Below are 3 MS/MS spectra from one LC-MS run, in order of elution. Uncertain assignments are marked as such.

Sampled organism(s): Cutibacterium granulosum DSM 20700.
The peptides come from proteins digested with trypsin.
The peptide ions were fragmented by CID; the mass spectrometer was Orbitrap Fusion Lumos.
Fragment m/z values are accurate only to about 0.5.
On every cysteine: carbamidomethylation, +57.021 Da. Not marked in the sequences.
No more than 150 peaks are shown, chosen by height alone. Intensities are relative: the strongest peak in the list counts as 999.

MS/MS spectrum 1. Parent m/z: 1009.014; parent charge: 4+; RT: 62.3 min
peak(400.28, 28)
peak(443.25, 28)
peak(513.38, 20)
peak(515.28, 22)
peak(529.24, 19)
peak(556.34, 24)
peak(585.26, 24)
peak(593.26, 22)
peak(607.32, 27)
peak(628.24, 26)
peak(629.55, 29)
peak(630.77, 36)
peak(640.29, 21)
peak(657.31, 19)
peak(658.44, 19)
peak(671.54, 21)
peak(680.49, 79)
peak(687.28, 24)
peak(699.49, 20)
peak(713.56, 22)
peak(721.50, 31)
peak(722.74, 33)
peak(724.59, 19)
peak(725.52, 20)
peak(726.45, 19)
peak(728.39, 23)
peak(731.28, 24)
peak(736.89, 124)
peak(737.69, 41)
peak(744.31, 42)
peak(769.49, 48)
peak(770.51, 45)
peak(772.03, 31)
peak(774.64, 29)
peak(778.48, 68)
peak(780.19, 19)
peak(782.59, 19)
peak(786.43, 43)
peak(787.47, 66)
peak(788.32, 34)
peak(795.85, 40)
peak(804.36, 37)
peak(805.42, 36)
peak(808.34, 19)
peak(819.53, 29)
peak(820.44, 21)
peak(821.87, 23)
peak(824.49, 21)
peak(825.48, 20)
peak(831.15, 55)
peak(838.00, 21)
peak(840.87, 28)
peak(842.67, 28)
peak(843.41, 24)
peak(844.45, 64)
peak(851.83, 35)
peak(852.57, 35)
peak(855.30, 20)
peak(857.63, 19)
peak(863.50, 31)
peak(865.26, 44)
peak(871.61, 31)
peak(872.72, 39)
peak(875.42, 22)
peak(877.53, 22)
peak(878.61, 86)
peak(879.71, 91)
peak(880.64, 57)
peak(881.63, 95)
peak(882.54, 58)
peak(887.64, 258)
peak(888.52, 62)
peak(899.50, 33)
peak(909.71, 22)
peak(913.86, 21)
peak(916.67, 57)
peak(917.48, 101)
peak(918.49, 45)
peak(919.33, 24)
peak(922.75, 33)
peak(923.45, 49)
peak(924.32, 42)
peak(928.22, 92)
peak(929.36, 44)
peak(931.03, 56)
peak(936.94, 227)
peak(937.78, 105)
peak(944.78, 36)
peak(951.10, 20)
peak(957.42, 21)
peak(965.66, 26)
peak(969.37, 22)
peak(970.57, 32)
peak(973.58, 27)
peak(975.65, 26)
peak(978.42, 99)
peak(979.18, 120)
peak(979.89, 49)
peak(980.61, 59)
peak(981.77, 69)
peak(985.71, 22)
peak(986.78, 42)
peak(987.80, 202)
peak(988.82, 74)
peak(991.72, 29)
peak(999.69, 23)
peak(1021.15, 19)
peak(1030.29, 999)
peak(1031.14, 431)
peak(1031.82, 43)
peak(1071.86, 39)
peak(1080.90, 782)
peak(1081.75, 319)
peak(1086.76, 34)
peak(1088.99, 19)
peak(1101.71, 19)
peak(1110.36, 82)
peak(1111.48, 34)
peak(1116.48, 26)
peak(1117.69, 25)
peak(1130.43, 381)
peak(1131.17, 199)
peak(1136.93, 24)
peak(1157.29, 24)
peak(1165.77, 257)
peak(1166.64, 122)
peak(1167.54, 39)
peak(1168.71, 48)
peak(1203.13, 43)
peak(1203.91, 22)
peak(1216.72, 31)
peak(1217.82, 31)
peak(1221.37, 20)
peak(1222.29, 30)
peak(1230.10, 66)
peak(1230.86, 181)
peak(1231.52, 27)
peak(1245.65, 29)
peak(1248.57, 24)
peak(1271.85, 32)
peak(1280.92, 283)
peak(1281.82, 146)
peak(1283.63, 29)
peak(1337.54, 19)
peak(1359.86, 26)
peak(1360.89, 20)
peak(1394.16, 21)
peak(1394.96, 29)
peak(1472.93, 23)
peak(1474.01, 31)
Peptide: no reliable match

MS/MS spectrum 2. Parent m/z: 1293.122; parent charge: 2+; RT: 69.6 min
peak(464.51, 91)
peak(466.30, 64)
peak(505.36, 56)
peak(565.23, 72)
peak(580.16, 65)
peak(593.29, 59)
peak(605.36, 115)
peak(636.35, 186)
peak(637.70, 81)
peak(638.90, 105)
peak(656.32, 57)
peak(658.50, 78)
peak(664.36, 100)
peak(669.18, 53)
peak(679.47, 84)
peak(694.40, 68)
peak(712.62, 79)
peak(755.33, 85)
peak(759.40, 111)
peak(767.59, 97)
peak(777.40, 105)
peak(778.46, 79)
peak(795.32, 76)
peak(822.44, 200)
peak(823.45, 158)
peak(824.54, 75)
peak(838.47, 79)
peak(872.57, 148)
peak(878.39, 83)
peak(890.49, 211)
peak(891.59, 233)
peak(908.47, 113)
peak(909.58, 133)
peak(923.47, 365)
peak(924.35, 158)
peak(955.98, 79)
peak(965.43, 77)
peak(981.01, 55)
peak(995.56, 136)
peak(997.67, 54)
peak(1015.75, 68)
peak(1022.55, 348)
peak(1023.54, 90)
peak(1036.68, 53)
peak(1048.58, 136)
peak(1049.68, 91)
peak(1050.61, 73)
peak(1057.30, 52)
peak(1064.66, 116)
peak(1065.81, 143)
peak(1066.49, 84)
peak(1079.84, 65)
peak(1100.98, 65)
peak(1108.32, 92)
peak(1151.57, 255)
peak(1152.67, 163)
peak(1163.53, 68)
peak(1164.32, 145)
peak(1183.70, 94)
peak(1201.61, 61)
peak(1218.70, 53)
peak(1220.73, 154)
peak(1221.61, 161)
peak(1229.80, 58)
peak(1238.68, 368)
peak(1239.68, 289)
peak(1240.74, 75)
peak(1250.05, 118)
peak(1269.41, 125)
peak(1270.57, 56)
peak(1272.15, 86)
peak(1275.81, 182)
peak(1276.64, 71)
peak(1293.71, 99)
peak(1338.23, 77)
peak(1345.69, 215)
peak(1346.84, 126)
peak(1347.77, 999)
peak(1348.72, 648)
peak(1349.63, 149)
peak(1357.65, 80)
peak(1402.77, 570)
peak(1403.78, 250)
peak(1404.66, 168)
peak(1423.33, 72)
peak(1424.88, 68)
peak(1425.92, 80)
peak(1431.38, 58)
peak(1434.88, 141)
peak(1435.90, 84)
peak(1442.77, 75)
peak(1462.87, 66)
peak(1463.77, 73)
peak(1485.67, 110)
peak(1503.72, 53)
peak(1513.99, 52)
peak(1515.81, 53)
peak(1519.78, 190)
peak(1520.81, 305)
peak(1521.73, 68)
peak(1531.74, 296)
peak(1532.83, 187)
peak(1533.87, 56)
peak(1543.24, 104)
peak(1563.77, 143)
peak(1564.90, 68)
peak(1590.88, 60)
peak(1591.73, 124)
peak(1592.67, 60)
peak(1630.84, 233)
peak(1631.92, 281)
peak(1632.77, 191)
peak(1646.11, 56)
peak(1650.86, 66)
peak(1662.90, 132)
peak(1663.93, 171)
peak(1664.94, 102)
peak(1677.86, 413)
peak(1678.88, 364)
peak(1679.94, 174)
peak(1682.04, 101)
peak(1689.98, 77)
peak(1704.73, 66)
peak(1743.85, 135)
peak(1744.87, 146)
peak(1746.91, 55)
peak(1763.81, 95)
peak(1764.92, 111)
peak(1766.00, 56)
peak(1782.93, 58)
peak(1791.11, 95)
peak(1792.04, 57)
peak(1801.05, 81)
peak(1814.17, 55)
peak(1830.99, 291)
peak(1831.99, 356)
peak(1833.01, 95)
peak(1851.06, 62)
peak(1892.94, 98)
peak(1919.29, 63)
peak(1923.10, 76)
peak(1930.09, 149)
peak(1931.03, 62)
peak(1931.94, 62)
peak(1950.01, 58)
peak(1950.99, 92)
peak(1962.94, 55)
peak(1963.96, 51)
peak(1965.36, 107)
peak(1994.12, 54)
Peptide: AGMPADLVSLVEGGHEVTGEMMQAR (confidence 90%)
Backbone bonds with an ion: 13 of 24
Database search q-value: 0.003
Residues whose order the peaks leave open: A1-L7, G14-H15, G19-E20, M22-R25
Labelled peaks: y13 = 1402.77; y8 = 923.47; y17 iso1 = 1831.99; y9 = 1022.55; y14 = 1531.74; y17 = 1830.99; y15 iso1 = 1631.92; y10 = 1151.57; y13 iso1 = 1403.78; y15 = 1630.84; y12 = 1345.69; y7 = 822.44; y14 iso1 = 1532.83; y5 = 636.35; y10 iso1 = 1152.67; y8 iso1 = 924.35; y18 = 1930.09; y16(2+) = 872.57; y16 iso1 = 1744.87; b16 = 1563.77; b15 = 1434.88; y16 = 1743.85; b17 = 1662.90; y12 iso1 = 1346.84; b18 iso1 = 1764.92; b18 = 1763.81; b12 = 1183.70; y9 iso1 = 1023.54; b8 = 755.33; b15 iso1 = 1435.90; b13 = 1240.74; b16 iso1 = 1564.90; y18 iso1 = 1931.03; b20 = 1950.01; b7 = 656.32; y4 = 505.36; b11-18 = 1036.68

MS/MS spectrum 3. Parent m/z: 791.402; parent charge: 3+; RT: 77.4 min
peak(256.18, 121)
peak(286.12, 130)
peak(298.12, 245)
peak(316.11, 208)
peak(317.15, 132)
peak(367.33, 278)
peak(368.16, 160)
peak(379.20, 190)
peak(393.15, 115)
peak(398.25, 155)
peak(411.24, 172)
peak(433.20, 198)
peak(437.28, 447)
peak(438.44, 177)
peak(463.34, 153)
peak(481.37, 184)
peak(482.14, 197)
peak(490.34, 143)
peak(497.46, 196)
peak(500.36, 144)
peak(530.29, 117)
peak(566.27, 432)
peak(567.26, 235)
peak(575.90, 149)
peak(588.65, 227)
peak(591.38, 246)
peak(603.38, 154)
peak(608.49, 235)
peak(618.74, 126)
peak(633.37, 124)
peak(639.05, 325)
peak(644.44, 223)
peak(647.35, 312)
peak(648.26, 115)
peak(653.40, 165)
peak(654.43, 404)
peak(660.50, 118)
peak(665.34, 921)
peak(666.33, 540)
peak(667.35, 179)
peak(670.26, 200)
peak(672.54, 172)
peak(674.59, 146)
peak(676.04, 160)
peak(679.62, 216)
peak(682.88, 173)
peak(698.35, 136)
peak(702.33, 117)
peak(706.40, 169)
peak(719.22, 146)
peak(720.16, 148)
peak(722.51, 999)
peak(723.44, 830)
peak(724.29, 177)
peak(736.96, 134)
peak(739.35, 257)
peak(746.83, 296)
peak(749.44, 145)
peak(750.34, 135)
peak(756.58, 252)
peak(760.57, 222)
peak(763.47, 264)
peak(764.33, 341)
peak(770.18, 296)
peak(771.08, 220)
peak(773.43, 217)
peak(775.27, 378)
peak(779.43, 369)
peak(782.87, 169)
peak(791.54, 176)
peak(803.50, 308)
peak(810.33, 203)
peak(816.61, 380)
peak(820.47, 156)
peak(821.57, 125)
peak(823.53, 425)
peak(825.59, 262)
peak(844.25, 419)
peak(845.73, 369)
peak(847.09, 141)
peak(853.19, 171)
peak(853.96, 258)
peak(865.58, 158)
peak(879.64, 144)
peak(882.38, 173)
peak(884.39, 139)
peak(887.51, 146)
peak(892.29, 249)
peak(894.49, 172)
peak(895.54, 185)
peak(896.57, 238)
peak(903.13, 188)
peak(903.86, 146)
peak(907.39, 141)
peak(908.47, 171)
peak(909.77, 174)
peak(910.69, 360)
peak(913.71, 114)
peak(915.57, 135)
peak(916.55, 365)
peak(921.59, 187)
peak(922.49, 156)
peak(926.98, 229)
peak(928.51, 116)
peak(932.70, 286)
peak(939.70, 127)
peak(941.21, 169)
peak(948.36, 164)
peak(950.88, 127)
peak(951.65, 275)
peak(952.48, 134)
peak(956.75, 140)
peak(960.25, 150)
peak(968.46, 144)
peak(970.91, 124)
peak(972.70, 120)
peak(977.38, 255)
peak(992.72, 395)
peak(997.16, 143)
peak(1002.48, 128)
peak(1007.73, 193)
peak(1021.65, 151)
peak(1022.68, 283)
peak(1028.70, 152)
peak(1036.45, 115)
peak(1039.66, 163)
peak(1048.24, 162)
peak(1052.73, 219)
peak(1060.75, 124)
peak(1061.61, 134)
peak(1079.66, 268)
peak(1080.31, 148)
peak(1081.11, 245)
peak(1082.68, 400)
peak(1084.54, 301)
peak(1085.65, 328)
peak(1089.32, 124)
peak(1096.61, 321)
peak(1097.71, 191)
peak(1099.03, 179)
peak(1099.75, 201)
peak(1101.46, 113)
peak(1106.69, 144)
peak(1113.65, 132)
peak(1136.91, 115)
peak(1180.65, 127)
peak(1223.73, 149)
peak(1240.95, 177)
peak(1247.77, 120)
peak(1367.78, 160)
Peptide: no confident match